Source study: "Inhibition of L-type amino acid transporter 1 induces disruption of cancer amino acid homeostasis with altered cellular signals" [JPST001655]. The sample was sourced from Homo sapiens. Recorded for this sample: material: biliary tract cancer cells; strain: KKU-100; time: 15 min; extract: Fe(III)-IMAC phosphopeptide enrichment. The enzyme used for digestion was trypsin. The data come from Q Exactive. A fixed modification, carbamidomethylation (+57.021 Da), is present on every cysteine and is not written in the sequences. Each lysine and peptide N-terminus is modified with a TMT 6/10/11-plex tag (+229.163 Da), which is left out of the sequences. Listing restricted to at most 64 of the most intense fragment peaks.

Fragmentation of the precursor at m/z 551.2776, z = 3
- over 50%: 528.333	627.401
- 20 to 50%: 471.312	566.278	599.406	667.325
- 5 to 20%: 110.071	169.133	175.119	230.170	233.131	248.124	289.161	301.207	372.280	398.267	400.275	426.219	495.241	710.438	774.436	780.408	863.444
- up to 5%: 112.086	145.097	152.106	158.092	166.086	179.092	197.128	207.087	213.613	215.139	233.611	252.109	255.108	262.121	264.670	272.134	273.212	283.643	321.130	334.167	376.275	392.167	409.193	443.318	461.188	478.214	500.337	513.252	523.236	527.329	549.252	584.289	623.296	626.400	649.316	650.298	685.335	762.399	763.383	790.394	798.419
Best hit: AVAGVM(+15.99)ITAS(+79.97)HNR, probability 90%; alternatively AVAGVM(+15.99)IT(+79.97)ASHNR, probability 10%
PTMs: oxidation on M6 and phosphorylation on S10
Formula: C63[13C]4H116N20[15N]O23PS
Precursor error: -0.4 ppm
Bond coverage: 9 of 12
Taxon: Homo sapiens
Neutral mass: 1650.811 Da
Fragment assignments for the first candidate: 175.119 -> y1+ +R; 289.161 -> y2+ +N; 426.219 -> y3+ +H; 213.613 -> y3++; 301.207 -> b1+ +A; 400.275 -> b2+ +V; 471.312 -> b3+ +A; 528.333 -> b4+ +G; 627.401 -> b5+ +V; 774.436 -> b6+ +M(+15.99); 158.092 -> y1-NH3+; 272.134 -> y2-NH3+; 409.193 -> y3-NH3+; 495.241 -> y4-H3PO4+; 248.124 -> y4-H3PO4++; 566.278 -> y5-H3PO4+; 283.643 -> y5-H3PO4++; 667.325 -> y6-H3PO4+; 334.167 -> y6-H3PO4++; 780.408 -> y7-H3PO4+; 710.438 -> b6-CH4SO+; 273.212 -> a1+; 372.280 -> a2+; 443.318 -> a3+; 500.337 -> a4+; 599.406 -> a5+; 197.128 -> internal IT-H2O; 215.139 -> internal IT; 252.109 -> internal HN; 110.071 -> Imm-H; 112.086 -> Imm-R-NH3; 230.170 -> cleaved tag